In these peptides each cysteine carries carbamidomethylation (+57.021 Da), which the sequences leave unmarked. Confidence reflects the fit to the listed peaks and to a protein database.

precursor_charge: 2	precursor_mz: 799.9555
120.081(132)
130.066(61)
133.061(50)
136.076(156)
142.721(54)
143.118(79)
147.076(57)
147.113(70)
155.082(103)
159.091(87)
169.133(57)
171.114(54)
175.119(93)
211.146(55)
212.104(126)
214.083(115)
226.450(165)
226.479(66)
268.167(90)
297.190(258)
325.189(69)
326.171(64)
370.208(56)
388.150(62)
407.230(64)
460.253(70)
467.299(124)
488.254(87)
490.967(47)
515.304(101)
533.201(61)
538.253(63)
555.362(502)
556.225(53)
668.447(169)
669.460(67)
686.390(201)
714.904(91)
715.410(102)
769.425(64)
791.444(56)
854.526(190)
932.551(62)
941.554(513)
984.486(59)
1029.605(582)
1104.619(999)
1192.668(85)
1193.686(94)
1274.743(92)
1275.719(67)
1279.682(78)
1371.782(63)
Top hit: AVGPGIYSWLPLGLR (prob. 99%)
Elemental formula: C77H119N19O18; Theoretical neutral mass: 1597.8980 Da; Error: -1.0 ppm; Matched intensity: 59%; Bond coverage: 9 of 14
Fragment annotation: 1104.619: y9, 941.554: y8, 555.362: y5, 297.190: a4, 686.390: y12^2, 854.526: y7, 668.447: y6, 136.076: immonium Y, 212.104: int(GPG), 155.082: int(GP), 715.410: y13^2 isotope, 175.119: y1, 1274.743: y11, 714.904: y13^2, 268.167: int(PGI), 159.091: immonium W, 143.118: a2, 325.189: b4, 1371.782: y12, 791.444: p-17^2, 211.146: int(LP), 171.114: b2

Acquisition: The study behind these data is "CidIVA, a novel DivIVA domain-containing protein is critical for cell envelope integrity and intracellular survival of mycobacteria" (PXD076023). Recorded for this sample: organism: Mycobacterium smegmatis; material: cell lysate immunoprecipitate; treatment: anti-FLAG pull-down; time: 12 h growth. Enzyme used for proteolysis: trypsin. Fragmentation was carried out by HCD, with orbitrap as the instrument.